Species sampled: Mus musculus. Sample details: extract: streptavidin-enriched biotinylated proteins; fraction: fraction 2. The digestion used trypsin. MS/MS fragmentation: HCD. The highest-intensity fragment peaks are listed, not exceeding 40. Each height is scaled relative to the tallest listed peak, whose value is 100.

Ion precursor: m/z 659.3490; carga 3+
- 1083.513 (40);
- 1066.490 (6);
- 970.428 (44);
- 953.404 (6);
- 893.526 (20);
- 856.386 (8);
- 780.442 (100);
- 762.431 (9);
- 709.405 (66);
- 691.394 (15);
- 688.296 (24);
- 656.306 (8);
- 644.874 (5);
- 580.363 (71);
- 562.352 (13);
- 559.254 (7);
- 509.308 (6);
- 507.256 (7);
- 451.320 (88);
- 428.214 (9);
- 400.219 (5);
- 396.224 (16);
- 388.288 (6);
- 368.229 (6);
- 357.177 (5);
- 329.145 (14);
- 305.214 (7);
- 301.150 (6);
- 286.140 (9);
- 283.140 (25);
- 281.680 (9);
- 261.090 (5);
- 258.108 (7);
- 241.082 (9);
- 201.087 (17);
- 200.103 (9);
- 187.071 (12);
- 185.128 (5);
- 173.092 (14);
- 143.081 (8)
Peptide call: AAGEVMEPANLLAEEK(+304.21)
ID confidence: high, 99%
Precursor error: -0.3 ppm
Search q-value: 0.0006
Protein: V-type proton ATPase subunit D (Atp6v1d, P57746)
Residues: 225-240
Organism: Mus musculus
Precursor neutral mass: 1975.025 Da
Ion assignments: 451.32: y1, 580.36: y2, 709.41: y3, 780.44: y4, 893.53: y5, 644.87: y9^2, 143.08: b2, 200.10: b3, 329.15: b4, 428.21: b5, 559.25: b6, 688.30: b7, 856.39: b9, 970.43: b10, 1083.51: b11, 562.35: y2-18, 281.68: y2-18^2, 691.39: y3-18, 762.43: y4-18, 953.40: b10-17, 1066.49: b11-17, 301.15: a4, 400.22: a5, 173.09: int(AE-28), 185.13: int(LA), 187.07: int(GE), 201.09: int(AE), 258.11: int(AGE), 261.09: int(ME), 283.14: int(PAN), 286.14: int(GEV), 357.18: int(AGEV), 396.22: int(PANL), 509.31: int(PANLL), 305.21: whole tag